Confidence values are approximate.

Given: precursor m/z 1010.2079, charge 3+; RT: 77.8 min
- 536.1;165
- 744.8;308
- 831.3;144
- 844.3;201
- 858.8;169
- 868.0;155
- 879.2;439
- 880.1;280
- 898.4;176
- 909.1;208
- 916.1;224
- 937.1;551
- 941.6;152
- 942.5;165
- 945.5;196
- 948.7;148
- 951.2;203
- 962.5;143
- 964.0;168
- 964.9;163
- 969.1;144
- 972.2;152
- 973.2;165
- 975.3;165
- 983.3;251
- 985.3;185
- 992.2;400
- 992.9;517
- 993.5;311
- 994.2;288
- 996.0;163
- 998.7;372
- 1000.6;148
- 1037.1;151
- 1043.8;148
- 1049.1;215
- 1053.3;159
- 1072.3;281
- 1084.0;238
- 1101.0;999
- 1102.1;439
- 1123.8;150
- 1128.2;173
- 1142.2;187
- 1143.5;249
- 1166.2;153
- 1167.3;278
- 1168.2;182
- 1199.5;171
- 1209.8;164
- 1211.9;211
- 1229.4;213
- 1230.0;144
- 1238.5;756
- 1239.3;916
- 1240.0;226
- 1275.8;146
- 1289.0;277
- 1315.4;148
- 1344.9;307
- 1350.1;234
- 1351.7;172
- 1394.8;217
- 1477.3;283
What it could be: {"QIVLVGSMGGTNPNHPLNALGN[+0.9840]GNILIWK": "50%", "QIVLVGSMGGTNPNHPLNALGNGN[+0.9840]ILIWK": "30%", "another sequence or form": "20%"}
The fragments leave the site open.
Observed mass: 3027.602 Da
Ion assignments (top candidate): y15^2 (831.3), b17^2 (858.8), b10 (942.5), b19^2 (951.2), y18^2 (993.5), b20-18^2 (998.7), y21^2 (1101.0), y24^2 (1238.5), y26^2 (1344.9)

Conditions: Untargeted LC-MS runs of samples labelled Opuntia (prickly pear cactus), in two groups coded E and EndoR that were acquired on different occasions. The sample was digested using trypsin. Fragmentation = CID. Fragment tolerance: 0.5 m/z.